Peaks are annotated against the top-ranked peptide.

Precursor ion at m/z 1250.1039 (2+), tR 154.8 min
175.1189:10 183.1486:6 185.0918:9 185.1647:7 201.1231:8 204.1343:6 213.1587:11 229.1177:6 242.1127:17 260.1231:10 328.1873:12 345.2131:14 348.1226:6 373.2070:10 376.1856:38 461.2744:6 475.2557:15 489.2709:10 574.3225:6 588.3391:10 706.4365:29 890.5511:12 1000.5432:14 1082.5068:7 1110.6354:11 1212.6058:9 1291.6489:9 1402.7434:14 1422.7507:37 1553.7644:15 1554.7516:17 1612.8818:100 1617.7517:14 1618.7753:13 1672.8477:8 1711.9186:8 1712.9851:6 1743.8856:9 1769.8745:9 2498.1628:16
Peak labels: 204.1343 = y2 +GK, 376.1856 = b3 +LFD, 489.2709 = b4 +L, 588.3391 = b5 +V, 461.2744 = a4
Proposed peptide: LFDLVVM[+15.9949]PGGMGGSNAM[+15.9949]ASSELVGK (30%); else LFDLVVM[+15.9949]PGGM[+15.9949]GGSNAMASSELVGK (15%); else LFDLVVMPGGM[+15.9949]GGSNAM[+15.9949]ASSELVGK (10%)
The peaks do not settle the modification site.
Neutral mass: 2498.193 Da

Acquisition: The sample analysed here came from Schistosoma mansoni. Experimental condition: material: male posterior third (back end); time: adult, 45 days after mouse infection; sex: male. Proteins were subjected to digestion with trypsin.